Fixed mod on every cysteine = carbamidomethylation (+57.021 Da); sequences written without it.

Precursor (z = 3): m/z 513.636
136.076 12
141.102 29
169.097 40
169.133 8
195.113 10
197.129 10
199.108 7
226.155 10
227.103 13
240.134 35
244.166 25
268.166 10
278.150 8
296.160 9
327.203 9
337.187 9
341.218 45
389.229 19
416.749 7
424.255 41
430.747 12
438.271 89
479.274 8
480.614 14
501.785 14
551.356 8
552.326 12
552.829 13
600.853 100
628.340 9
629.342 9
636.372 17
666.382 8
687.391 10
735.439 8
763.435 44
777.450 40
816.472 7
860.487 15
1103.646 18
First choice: VPAAPPTKPEIPPPK, secure, 99%
PTMs: none; Calculated mass: 1537.8868 Da; Matched intensity: 81%; Species: Mus musculus; Order taken from the database: P6-K8, P9-E10, P14-K15
Peak assignments:
141.10 → int PA-CO
169.10 → int PA
169.13 → a_2
195.11 → int PP
197.13 → b_2
199.11 → int PT
226.16 → y_2-H2O
227.10 → int PE
240.13 → int PAA
244.17 → y_2
268.17 → b_3
278.15 → int PPT-H2O
296.16 → int PPT
327.20 → int PTK
337.19 → int PAAP
341.22 → y_3
389.23 → y_7^2
424.26 → int PPTK
438.27 → y_4
480.61 → y_14^3
551.36 → y_5
552.33 → y_10^2
552.83 → y_10^2+i
600.85 → y_11^2
636.37 → y_12^2
666.38 → int PTKPEI
777.45 → y_7
1103.65 → y_10

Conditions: Material from Mus musculus was analysed. Experimental condition: material: soleus muscle fiber sarcoplasm, laser-microdissected; extract: tryptic digest. Protein cleavage by trypsin. Tandem mass spectra were obtained on Q Exactive.